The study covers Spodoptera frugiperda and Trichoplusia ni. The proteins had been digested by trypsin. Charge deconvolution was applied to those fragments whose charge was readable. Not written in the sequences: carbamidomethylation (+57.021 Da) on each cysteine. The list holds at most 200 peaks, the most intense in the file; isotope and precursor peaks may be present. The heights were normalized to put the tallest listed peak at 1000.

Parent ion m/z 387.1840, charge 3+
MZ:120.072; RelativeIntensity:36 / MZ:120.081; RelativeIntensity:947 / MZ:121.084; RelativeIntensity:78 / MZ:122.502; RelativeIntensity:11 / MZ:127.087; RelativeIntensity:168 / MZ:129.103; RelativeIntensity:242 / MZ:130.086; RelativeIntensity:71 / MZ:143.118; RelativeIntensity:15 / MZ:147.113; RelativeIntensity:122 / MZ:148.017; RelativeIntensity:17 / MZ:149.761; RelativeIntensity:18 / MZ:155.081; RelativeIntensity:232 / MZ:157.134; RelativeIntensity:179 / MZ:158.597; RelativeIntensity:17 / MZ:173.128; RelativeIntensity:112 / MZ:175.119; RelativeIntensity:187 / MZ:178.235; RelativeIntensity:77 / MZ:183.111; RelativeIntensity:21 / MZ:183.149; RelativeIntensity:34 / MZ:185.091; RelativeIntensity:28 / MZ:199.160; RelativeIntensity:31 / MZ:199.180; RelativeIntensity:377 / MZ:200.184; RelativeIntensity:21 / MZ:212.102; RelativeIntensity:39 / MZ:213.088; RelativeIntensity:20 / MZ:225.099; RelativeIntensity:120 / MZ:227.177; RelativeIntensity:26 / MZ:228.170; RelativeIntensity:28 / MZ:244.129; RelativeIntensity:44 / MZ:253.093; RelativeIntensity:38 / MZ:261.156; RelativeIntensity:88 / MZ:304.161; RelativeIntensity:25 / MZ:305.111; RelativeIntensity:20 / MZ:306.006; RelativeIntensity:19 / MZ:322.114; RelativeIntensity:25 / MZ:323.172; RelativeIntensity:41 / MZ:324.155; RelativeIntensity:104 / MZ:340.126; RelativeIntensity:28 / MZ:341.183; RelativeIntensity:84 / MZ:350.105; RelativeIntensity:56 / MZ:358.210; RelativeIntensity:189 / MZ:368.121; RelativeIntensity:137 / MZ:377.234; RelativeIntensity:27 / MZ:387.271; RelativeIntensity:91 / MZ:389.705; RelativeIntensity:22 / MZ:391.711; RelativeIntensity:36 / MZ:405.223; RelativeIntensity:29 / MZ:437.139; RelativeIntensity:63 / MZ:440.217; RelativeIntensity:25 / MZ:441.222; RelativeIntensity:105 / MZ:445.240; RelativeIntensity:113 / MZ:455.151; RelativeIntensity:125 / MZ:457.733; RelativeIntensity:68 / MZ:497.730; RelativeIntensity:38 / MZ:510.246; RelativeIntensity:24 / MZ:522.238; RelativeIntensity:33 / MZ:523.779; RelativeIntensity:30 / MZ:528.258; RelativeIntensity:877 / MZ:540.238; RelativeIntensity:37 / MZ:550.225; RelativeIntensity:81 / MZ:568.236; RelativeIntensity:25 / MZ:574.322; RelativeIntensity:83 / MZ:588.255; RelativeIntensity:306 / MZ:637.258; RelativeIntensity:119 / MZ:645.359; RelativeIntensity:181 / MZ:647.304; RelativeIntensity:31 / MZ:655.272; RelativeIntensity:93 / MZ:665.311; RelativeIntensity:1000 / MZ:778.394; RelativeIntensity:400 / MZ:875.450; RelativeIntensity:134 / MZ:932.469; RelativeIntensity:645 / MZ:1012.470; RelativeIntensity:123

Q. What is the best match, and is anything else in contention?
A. {"FDDHSISPNK": 0.99}

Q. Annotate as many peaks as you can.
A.
- immonium F, 120.081
- immonium F iso1, 121.084
- y1-H2O, 129.103
- y1-NH3, 130.086
- y1, 147.113
- y2-NH3, 244.129
- y2, 261.156
- int. DHS-H2O, 322.114
- int. DHS, 340.126
- y3-NH3, 341.183
- y3, 358.210
- int. DDH, 368.121
- y7++, 391.711
- y8-H2O++, 440.217
- y4, 445.240
- int. DDHS, 455.151
- y9-H2O++, 497.730
- y6, 645.359
- y9, 1012.470

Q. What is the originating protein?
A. Uncharacterized protein LOC113498792 (LOC113498792, A0A7E5W275, Trichoplusia ni), residues 201 to 210.

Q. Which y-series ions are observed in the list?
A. y1, y2, y3, y4, y6, y7 and y9.

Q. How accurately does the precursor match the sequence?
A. The expected m/z is 387.1841, making the error -0.3 ppm.

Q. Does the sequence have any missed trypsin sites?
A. No site was missed.